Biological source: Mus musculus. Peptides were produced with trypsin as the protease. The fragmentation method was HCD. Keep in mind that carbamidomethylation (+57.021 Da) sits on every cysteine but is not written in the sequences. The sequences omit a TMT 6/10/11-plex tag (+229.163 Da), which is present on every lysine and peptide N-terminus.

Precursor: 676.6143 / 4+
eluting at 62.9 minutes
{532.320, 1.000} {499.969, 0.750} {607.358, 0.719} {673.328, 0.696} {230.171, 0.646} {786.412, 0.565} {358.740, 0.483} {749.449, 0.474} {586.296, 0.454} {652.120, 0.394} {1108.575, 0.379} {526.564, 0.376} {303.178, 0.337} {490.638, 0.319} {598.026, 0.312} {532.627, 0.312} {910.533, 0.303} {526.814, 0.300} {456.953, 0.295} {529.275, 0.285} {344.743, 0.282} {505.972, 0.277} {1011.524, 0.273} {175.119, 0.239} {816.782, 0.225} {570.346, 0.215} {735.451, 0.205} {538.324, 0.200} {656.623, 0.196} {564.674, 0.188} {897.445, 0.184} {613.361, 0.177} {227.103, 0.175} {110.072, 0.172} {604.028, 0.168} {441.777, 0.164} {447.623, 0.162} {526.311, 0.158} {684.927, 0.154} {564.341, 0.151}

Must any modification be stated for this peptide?
Yes. To report: phosphorylation on S4.

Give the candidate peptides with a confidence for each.
KEPS[Phospho]KEEPPQLSGPEAGR
Estimated confidence: secure, 99%

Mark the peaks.
* 175.119 = y1
* 303.178 = y3
* 529.275 = y5
* 586.296 = y6
* 673.328 = y7
* 786.412 = y8
* 1011.524 = y10
* 1108.575 = y11
* 358.740 = b2++
* 532.627 = b7+++
* 897.445 = y9-NH3
* 441.777 = b4-H3PO4++
* 684.927 = b6-H3PO4++
* 749.449 = b7-H3PO4++
* 910.533 = b10-H3PO4++
* 652.120 = prec-H3PO4++++
* 227.103 = EP internal
* 230.171 = whole tag